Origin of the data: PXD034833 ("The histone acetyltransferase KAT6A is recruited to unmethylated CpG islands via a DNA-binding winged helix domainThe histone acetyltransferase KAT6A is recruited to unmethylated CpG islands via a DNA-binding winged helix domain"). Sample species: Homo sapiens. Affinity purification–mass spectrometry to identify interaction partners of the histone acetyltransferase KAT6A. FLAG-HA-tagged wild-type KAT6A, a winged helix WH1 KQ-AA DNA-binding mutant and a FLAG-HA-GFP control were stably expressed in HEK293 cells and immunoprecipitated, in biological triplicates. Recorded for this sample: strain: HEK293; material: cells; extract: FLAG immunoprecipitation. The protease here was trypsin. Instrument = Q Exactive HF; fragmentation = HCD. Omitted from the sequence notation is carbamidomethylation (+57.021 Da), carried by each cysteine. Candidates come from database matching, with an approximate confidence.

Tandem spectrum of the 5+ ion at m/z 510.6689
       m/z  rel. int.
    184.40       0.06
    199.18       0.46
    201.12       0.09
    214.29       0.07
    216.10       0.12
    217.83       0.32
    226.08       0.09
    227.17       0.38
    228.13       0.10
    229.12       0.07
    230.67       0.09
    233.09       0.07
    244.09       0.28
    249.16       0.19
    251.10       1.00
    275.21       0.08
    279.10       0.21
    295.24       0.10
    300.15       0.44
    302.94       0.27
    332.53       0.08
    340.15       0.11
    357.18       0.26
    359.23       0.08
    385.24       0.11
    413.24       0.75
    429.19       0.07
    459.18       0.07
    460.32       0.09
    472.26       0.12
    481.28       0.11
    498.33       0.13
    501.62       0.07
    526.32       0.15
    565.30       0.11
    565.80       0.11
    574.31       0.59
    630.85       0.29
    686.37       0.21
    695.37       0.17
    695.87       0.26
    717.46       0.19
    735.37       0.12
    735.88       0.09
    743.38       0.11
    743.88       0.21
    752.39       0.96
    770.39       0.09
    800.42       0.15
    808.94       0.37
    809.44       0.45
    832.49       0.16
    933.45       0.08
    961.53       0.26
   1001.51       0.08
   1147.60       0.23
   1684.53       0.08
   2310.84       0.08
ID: ILADLEDYLNELWEDKEGKKK 0.99
Modifications: none; Formula: C115H181N27O38; Error: +0.8 ppm; Share of listed intensity explained: 83%; Measured neutral mass: 2548.308 Da; Order taken from the database: A3-D4, E6-D7, K16-E17, G18-K19
Peak labels: 275.21 y(2), 460.32 y(4), 230.67 y(4)²⁺, 717.46 y(6), 359.23 y(6)²⁺, 832.49 y(7), 961.53 y(8), 481.28 y(8)²⁺, 1147.60 y(9), 574.31 y(9)²⁺, 630.85 y(10)²⁺, 695.37 y(11)²⁺, 752.39 y(12)²⁺, 808.94 y(13)²⁺, 227.17 b(2), 413.24 b(4), 526.32 b(5), 770.39 b(7), 933.45 b(8), 472.26 y(8)-H2O²⁺, 565.30 y(9)-H2O²⁺, 565.80 y(9)-NH3²⁺, 686.37 y(11)-H2O²⁺, 743.38 y(12)-H2O²⁺, 743.88 y(12)-NH3²⁺, 800.42 y(13)-NH3²⁺, 199.18 a(2), 498.33 a(5), 201.12 internal DL-CO, 216.10 internal NE-CO, 226.08 internal NE-H2O, 228.13 internal LN, 229.12 internal DL, 244.09 internal NE, 251.10 internal DY-CO, 279.10 internal DY, 300.15 internal LAD, 357.18 internal LNE, 695.87 y(11)²⁺ M+1, 809.44 y(13)²⁺ M+1